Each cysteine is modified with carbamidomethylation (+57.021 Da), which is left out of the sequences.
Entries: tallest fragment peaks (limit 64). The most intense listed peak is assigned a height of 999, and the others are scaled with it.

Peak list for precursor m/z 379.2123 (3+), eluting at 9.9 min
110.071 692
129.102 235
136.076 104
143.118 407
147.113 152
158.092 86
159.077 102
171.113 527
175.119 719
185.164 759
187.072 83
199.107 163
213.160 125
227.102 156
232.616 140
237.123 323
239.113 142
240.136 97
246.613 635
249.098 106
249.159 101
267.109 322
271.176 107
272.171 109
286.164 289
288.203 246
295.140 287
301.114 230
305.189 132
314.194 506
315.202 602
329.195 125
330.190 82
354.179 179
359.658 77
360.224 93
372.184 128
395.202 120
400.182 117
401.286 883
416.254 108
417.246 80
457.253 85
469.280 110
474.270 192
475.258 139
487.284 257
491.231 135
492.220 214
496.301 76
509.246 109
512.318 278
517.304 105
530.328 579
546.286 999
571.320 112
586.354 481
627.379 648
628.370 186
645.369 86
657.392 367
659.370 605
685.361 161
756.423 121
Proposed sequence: HEKNPELLR
Chance of being right: 99%
Formula: C49H82N16O15
Error: +0.5 ppm
Bond coverage: 7 of 8
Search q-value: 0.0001
Observed mass: 1134.615 Da
Assignments: 110.071 imm(H) | 158.092 y1-NH3 | 175.119 y1 | 199.107 int PE-CO | 227.102 int PE | 239.113 a2 | 246.613 b4-NH3++ | 249.098 b2-H2O | 267.109 b2 | 271.176 y2-NH3 | 288.203 y2 | 295.140 b5-NH3++ | 305.189 y5-H2O++ | 314.194 y5++ | 354.179 int EKN-H2O | 359.658 b6-NH3++ | 372.184 int EKN | 395.202 b3 | 401.286 y3 | 491.231 b4-H2O | 492.220 b4-NH3 | 509.246 b4 | 512.318 y4-H2O | 530.328 y4 | 627.379 y5
Probable co-eluting peptide: VAVATPAK, 2+, precursor 378.73. Ions: 147.113 y1 | 171.113 b2 | 315.202 y3 | 487.284 y5 | 586.354 y6 | 657.392 y7

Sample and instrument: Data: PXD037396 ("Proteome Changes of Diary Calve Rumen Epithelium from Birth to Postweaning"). Source species: Bos taurus. Experimental condition: strain: Holstein; material: rumen epithelium. Digest: trypsin. Spectra were recorded on Q Exactive HF using HCD fragmentation.